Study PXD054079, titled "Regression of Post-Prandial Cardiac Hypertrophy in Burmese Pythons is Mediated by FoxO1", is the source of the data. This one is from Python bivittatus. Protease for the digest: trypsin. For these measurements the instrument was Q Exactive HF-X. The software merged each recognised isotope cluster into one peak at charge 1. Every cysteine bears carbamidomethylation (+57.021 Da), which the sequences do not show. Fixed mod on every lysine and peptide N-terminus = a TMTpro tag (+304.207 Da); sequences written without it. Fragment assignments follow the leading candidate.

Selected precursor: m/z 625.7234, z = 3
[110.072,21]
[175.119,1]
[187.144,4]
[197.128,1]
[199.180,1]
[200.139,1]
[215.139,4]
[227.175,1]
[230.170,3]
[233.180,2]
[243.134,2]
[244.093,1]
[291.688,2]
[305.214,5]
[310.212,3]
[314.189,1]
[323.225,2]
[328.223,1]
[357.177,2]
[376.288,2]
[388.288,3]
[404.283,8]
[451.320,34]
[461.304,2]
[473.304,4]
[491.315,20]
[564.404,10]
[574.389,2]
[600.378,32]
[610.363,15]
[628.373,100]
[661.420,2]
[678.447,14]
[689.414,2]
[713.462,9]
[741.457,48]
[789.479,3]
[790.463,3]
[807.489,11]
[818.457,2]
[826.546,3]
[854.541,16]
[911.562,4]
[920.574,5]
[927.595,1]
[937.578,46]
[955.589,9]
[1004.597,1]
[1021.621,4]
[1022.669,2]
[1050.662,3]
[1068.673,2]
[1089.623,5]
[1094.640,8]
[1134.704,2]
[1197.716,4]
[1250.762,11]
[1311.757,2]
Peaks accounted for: {"451.320": "y(1)", "564.404": "y(2)", "678.447": "y(3)", "807.489": "y(4)", "920.574": "y(5)", "1021.621": "y(6)", "1134.704": "y(7)", "404.283": "b(1)", "491.315": "b(2)", "628.373": "b(3)", "741.457": "b(4)", "854.541": "b(5)", "955.589": "b(6)", "1068.673": "b(7)", "1197.716": "b(8)", "1311.757": "b(9)", "661.420": "y(3)-NH3", "789.479": "y(4)-H2O", "790.463": "y(4)-NH3", "1004.597": "y(6)-NH3", "473.304": "b(2)-H2O", "610.363": "b(3)-H2O", "937.578": "b(6)-H2O", "1050.662": "b(7)-H2O", "376.288": "a(1)", "600.378": "a(3)", "713.462": "a(4)", "826.546": "a(5)", "927.595": "a(6)", "187.144": "internal LT-CO", "197.128": "internal LT-H2O", "199.180": "internal LL-CO", "215.139": "internal LT", "227.175": "internal LL", "243.134": "internal LE", "244.093": "internal EN", "310.212": "internal LLT-H2O", "328.223": "internal LLT", "357.177": "internal LEN", "110.072": "imm H", "305.214": "whole tag"}
Candidate: VSHLLTLENIK
How sure: 0.99
Elemental formula: C73[13C]14H149N17[15N]4O23 | Calculated monoisotopic mass: 1874.1486 Da | Precursor mass error: -0.1 ppm | Explained intensity: 90% | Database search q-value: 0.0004 | Stretches of unproven order: none